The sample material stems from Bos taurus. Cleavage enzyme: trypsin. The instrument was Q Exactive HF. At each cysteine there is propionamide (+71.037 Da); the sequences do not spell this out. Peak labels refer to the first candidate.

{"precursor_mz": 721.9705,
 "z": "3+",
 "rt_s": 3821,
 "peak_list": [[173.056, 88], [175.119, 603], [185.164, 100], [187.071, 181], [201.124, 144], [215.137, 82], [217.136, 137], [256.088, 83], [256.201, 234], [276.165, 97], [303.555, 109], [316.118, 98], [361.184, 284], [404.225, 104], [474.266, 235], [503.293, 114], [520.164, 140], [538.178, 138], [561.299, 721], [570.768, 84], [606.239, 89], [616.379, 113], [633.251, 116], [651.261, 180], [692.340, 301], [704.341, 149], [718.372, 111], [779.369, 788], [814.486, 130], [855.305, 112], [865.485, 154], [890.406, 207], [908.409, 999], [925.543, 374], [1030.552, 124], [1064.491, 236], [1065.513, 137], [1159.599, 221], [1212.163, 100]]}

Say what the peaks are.
* 908.409 = y8
* 779.369 = y7
* 561.299 = y5
* 175.119 = y1
* 692.340 = y6
* 361.184 = y3
* 1064.491 = y10
* 474.266 = y4
* 890.406 = y8-18
* 187.071 = internal AD
* 651.261 = b6
* 201.124 = internal SL
* 520.164 = b5-18
* 538.178 = b5
* 633.251 = b6-18
* 173.056 = b2

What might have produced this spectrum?
N[+0.9840]GSYDIGM[+15.9949]ACGVESMSLADR (confidence 0.98)

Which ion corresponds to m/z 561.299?
That's y5 at m/z 561.299, in other words the last 5 residues (SLADR), charge 1+.

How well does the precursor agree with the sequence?
We calculate m/z 721.9712, so the error is -1.0 ppm.

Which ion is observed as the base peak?
It is y8 at m/z 908.409: the last 8 residues (ESMSLADR), charge 1+.